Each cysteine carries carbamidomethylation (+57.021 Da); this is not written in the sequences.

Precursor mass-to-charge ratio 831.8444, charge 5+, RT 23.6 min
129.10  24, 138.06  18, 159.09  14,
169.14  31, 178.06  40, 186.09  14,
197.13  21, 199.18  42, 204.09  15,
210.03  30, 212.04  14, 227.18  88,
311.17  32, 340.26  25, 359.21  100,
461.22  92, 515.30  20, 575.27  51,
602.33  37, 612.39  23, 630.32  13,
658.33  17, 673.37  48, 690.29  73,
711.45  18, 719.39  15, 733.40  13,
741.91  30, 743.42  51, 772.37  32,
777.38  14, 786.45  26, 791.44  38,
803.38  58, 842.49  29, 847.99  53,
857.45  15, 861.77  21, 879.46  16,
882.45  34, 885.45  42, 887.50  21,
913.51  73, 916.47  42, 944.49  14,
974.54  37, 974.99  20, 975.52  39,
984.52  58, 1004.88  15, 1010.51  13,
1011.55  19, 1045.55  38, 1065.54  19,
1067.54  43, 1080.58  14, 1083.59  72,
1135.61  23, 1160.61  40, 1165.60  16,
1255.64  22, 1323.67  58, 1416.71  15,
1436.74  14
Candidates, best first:
  LRSEGDNIVVGDKVVLMPVNAGQPLHASNVELLDNPGCK | 0.90
Modifications: only the fixed ones | Precursor error: +14.5 ppm | Cleavages seen: 20 of 38 | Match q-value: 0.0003 | Precursor neutral mass: 4154.186 Da
Matched peaks: 129.10 is y1-H2O; 169.14 is int. PV-CO; 186.09 is int. NA; 197.13 is int. PV; 199.18 is int. LL-CO; 227.18 is int. LL; 311.17 is int. PVN; 461.22 is y4; 575.27 is y5; 630.32 is a6; 658.33 is b6; 690.29 is y6; 733.40 is b14-NH3++; 741.91 is b14++; 772.37 is b7; 777.38 is y14++; 791.44 is b15++; 803.38 is y7; 847.99 is b16++; 857.45 is a8; 882.45 is y16++; 885.45 is b8; 913.51 is b17++; 916.47 is y8; 974.99 is y18++; 984.52 is b9; 1010.51 is y19++; 1067.54 is y20++; 1080.58 is b31+++; 1083.59 is b10; 1165.60 is y22++; 1255.64 is b12

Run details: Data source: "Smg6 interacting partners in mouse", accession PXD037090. organism=Mus musculus. The sample: material: testis lysate; treatment: immunoprecipitation with anti-SMG7. Enzymatic digestion was performed using trypsin. Instrument used: LTQ Orbitrap Elite. Fragmentation used: HCD.